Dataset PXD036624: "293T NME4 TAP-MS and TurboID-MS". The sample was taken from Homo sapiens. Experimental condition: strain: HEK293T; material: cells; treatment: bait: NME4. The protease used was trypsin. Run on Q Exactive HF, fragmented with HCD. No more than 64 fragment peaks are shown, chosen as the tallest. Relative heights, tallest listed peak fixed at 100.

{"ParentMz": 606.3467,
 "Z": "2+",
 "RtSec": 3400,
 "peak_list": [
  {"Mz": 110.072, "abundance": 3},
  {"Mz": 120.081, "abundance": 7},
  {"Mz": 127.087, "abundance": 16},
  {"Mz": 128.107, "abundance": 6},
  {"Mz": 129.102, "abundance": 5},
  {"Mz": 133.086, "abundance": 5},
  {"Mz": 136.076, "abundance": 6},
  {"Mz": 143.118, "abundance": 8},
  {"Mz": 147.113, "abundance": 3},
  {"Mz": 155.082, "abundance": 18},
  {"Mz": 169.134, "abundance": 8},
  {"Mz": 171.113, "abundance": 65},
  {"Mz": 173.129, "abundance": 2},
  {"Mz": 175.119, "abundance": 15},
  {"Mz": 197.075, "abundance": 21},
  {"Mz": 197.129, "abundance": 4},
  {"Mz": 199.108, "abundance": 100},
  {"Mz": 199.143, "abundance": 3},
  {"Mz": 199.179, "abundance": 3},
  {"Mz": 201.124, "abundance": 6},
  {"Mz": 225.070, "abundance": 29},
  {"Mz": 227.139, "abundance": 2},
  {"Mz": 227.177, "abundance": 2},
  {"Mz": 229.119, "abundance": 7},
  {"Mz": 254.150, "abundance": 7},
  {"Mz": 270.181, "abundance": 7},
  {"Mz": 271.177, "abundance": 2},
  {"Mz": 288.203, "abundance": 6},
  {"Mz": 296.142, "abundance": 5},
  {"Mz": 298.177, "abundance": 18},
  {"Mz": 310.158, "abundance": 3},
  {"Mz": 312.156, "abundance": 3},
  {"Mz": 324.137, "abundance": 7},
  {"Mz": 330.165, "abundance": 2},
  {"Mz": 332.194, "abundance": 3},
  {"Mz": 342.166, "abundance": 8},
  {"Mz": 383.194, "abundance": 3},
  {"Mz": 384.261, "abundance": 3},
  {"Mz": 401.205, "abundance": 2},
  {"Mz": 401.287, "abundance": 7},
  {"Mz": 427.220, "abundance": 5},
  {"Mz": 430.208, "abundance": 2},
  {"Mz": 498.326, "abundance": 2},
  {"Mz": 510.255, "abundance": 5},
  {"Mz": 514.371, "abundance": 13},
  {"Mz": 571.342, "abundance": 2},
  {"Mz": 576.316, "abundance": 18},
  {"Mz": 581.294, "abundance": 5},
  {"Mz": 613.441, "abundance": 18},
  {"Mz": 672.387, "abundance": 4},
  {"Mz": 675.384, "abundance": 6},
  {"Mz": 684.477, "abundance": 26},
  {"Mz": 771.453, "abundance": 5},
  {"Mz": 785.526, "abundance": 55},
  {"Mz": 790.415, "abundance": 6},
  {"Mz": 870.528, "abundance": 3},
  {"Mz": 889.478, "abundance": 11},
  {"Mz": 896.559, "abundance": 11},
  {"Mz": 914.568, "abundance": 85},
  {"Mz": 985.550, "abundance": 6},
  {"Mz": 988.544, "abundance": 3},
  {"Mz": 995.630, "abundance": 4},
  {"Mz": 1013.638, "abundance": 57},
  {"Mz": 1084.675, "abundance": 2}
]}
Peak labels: y1+ +R at 175.119, y4+ +PLW at 571.342, y5+ +T at 672.387, y6+ +V at 771.453, y7+ +V at 870.528, y8+ +D at 985.550, b2+ +[+42.0106]-LA at 227.139, b3+ +D at 342.166, a1+ at 128.107, a2+ at 199.143
Peptide call: [+42.0106]-LADVVTPLWR
Reliability: 35%